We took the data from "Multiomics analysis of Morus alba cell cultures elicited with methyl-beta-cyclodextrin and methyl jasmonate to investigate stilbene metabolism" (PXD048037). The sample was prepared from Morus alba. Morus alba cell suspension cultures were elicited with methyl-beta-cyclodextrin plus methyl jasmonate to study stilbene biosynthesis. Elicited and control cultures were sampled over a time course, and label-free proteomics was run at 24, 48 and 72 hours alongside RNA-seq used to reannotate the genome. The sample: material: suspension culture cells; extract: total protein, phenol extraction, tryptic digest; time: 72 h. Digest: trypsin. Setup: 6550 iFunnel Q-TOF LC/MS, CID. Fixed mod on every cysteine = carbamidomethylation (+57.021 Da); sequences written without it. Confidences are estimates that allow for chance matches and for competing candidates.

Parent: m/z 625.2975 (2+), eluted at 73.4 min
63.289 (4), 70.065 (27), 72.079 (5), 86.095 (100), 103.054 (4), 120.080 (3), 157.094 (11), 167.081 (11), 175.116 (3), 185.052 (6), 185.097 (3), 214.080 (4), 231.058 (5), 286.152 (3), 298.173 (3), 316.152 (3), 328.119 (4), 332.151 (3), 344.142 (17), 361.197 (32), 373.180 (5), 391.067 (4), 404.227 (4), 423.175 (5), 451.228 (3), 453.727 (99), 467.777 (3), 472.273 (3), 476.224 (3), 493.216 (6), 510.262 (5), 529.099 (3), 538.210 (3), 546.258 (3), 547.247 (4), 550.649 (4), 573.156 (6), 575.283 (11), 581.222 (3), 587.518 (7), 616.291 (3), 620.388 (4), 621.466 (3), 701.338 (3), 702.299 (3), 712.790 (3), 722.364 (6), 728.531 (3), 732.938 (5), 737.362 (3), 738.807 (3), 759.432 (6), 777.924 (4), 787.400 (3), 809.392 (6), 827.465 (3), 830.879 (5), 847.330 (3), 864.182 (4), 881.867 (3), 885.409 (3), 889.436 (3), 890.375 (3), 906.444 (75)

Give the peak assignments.
70.065 -> imm P | 72.079 -> imm V | 86.095 -> imm L/I | 120.080 -> imm F | 175.116 -> y1 | 231.058 -> b2 | 298.173 -> int(LPS) | 316.152 -> a3 | 344.142 -> b3 | 361.197 -> y2 | 453.727 -> y7^2 | 476.224 -> y3 | 510.262 -> y8^2 | 546.258 -> int(PSFVD) | 575.283 -> y4 | 616.291 -> parent-H2O^2 | 722.364 -> y5 | 809.392 -> y6 | 889.436 -> y7-NH3 | 906.444 -> y7

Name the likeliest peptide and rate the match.
DDLPSFVDWR - high

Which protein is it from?
Cysteine proteinase RD21a (L484_008884, W9RJD1, Morus notabilis), residues 132 to 141.